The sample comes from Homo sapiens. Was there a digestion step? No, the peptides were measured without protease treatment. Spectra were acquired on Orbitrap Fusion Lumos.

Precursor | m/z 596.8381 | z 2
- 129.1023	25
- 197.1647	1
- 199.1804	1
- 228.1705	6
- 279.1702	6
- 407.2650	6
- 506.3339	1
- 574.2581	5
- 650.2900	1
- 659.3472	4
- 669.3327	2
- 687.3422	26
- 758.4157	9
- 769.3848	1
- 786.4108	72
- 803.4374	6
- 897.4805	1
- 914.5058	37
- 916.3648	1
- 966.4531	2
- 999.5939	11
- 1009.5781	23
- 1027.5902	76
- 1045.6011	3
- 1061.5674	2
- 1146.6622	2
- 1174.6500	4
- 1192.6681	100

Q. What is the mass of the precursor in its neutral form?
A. 1191.662 Da, the result of (m/z minus 1.00728) times 2.

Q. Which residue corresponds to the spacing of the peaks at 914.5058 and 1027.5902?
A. Gap 113.0844: leucine or isoleucine (L/I), residue mass 113.0841.

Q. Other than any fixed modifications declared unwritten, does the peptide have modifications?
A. No modification to report.

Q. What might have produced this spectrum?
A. RESNSIVKIF [99%]

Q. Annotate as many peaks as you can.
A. int VK (228.1705), y2 (279.1702), y3 (407.2650), y4 (506.3339), b5 (574.2581), a6 (659.3472), b6-18 (669.3327), b6 (687.3422), a7 (758.4157), b7-17 (769.3848), b7 (786.4108), b8-17 (897.4805), b8 (914.5058), a9 (999.5939), b9-18 (1009.5781), b9 (1027.5902), p (1192.6681)

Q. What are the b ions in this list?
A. b5, b6, b7, b8 and b9.

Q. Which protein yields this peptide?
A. Coatomer subunit beta' (COPB2, P35606), residues 406 to 415.

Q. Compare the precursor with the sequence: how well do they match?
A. Error +0.4 ppm vs. calculated m/z 596.8379.

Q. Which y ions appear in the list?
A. y2, y3 and y4.